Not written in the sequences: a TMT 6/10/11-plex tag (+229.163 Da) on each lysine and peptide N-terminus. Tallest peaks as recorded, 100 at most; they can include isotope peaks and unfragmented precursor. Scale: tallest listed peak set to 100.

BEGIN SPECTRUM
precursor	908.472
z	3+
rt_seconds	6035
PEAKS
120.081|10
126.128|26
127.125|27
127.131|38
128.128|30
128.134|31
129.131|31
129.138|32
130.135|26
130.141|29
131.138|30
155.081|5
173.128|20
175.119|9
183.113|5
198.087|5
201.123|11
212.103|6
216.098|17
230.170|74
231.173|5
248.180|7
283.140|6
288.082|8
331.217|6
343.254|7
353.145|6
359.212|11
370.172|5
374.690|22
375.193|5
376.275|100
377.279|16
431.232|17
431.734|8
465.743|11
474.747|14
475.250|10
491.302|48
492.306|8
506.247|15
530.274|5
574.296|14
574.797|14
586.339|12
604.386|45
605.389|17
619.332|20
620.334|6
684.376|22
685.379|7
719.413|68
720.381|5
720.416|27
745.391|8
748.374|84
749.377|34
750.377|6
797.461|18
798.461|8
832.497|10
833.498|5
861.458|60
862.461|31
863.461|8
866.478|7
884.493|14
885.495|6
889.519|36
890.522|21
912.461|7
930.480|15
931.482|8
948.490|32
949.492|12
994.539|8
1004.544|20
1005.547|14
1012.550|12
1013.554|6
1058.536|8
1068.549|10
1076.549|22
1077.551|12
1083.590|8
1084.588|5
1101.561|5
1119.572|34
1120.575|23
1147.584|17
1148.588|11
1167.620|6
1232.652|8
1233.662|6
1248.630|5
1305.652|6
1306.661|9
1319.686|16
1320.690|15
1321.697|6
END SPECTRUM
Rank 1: EM(+15.99)LELSQATGVSIDDGIDLDK
Estimated confidence: 99%
Source protein: RH23112p (JhI-26, Q8IGH1)
Location: 431-451
Measured neutral mass: 2722.394 Da
Peaks accounted for:
126.128  reporter ion
127.125  reporter ion
127.131  reporter ion
128.128  reporter ion
128.134  reporter ion
129.131  reporter ion
129.138  reporter ion
130.135  reporter ion
130.141  reporter ion
131.138  reporter ion
173.128  internal LS-CO
183.113  internal LS-H2O
198.087  internal SQ-H2O
201.123  internal LS
216.098  internal SQ
230.170  whole tag
231.173  whole tag M+1
288.082  internal DDG
331.217  a1
359.212  b1
376.275  y1
377.279  y1 M+1
491.302  y2
492.306  y2 M+1
506.247  b2
604.386  y3
605.389  y3 M+1
619.332  b3
620.334  b3 M+1
684.376  b4-CH4SO
685.379  b4-CH4SO M+1
719.413  y4
720.381  a4
720.416  y4 M+1
748.374  b4
749.377  b4 M+1
750.377  b4 M+2
797.461  b5-CH4SO
798.461  b5-CH4SO M+1
832.497  y5
833.498  y5 M+1
861.458  b5
862.461  b5 M+1
863.461  b5 M+2
884.493  b6-CH4SO
885.495  b6-CH4SO M+1
889.519  y6
890.522  y6 M+1
930.480  b6-H2O
931.482  b6-H2O M+1
948.490  b6
949.492  b6 M+1
1004.544  y7
1005.547  y7 M+1
1012.550  b7-CH4SO
1013.554  b7-CH4SO M+1
1058.536  b7-H2O
1076.549  b7
1077.551  b7 M+1
1083.590  b8-CH4SO
1084.588  b8-CH4SO M+1
1101.561  y8-H2O
1119.572  y8
1120.575  y8 M+1
1147.584  b8
1148.588  b8 M+1
1232.652  y9
1233.662  y9 M+1
1248.630  b9
1305.652  b10
1306.661  b10 M+1
1319.686  y10
1320.690  y10 M+1
1321.697  y10 M+2

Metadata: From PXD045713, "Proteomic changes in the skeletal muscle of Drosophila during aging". The material is from Drosophila melanogaster. Recorded for this sample: run type: fraction series; strain: w1118; material: thorax (skeletal muscle), male; mixed conditions: age 1 week and 8 weeks; fraction: 10. The enzyme used for digestion was trypsin. Mass spectrometer: Orbitrap Fusion. Fragmentation method: HCD.